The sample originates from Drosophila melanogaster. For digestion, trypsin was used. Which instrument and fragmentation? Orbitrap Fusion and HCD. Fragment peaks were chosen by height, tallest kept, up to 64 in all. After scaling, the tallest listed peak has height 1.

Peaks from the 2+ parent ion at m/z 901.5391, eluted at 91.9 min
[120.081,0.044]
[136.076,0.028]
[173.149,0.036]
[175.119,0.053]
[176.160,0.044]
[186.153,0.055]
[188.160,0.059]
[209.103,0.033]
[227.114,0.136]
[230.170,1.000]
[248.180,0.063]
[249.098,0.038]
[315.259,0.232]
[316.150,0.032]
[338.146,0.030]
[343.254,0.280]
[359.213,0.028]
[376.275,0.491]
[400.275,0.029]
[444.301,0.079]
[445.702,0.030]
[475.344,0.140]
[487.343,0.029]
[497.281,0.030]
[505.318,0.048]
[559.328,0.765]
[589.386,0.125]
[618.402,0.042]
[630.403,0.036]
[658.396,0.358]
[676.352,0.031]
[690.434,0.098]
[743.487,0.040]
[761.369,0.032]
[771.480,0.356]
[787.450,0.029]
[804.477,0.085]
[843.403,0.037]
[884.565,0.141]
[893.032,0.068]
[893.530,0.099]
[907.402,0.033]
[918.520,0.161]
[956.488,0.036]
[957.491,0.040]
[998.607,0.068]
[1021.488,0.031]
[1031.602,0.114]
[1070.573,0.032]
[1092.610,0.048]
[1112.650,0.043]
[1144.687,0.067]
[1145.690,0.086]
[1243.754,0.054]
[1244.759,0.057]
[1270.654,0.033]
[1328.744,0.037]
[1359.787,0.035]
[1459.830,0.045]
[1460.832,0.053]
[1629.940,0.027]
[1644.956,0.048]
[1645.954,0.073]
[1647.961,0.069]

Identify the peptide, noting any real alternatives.
1. [TMT6plex]-ITDVLLNNTNVK[TMT6plex] (99%)

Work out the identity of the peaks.
* 230.170 = tag ion
* 315.259 = a1
* 316.150 = internal TDV
* 343.254 = b1
* 376.275 = y1
* 444.301 = b2
* 475.344 = y2
* 559.328 = b3
* 589.386 = y3
* 630.403 = a4
* 658.396 = b4
* 690.434 = y4
* 743.487 = a5
* 771.480 = b5
* 787.450 = y5-NH3
* 804.477 = y5
* 884.565 = b6
* 893.032 = precursor-NH3(2+)
* 893.530 = precursor-NH3(2+)+i
* 918.520 = y6
* 998.607 = b7
* 1031.602 = y7
* 1112.650 = b8
* 1144.687 = y8
* 1145.690 = y8+i
* 1243.754 = y9
* 1244.759 = y9+i
* 1459.830 = y11
* 1460.832 = y11+i

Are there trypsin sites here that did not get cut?
None were missed.

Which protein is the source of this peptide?
P-type Ca(2+) transporter (SPoCk, M9PG15), residues 283 to 294; it is shared, with other genes numbering 2.

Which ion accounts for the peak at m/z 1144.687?
Assignment for m/z 1144.687: y8, i.e. the last 8 residues (LLNNTNVK), charge 1+.